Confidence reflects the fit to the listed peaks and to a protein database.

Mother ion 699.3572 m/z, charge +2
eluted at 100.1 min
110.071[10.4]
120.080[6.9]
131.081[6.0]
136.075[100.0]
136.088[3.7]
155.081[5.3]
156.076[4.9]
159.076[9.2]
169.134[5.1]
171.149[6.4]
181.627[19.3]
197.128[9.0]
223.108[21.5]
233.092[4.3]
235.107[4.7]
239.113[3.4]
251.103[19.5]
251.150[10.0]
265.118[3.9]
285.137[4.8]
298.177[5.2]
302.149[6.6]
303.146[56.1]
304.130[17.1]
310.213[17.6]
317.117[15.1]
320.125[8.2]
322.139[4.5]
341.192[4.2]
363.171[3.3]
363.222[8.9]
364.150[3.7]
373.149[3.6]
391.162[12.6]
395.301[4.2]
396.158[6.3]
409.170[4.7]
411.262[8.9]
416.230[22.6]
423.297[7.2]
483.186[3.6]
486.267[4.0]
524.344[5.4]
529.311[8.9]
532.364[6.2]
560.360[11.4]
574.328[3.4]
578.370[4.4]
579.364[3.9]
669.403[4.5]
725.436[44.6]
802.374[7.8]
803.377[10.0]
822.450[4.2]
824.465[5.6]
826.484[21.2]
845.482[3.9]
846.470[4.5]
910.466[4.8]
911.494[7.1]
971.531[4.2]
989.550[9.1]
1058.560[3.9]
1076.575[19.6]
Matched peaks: 303.146 [y2], 416.230 [y3], 529.311 [y4], 725.436 [y6], 363.222 [y6++], 826.484 [y7], 989.550 [y8], 1076.575 [y9], 159.076 [b2], 322.139 [b3], 409.170 [b4], 285.137 [y2-H2O], 971.531 [y8-H2O], 486.267 [y8-H2O++], 1058.560 [y9-H2O], 304.130 [b3-H2O], 391.162 [b4-H2O], 131.081 [a2], 169.134 [int(PV-CO)], 197.128 [int(PV)], 223.108 [int(SY-CO)], 233.092 [int(SY-H2O)], 251.103 [int(SY)], 251.150 [int(IH)], 265.118 [int(YT)], 298.177 [int(TPV)], 310.213 [int(PVI)], 411.262 [int(TPVI)], 423.297 [int(PVII)], 560.360 [int(PVIIH)], 110.071 [immonium H], 120.080 [immonium F], 136.075 [immonium Y]
Candidates, best first:
1) ASYSYTPVIIHF [99%]
PTMs: none
Formula: C68H96N14O18
Share of listed intensity explained: 73%
Bonds covered: 8 of 11

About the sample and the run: The specimen is from Arabidopsis thaliana. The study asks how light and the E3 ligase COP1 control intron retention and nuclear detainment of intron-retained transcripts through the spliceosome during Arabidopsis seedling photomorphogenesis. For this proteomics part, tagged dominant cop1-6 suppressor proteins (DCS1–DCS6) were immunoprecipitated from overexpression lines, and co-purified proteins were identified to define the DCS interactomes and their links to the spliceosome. Experimental condition: genotype: DCS2 overexpression (YFP tag); treatment: immunoprecipitation bait DCS2 (YFP tag). Proteins were cut into peptides with trypsin. Fragmentation by HCD; spectra measured on Orbitrap Fusion.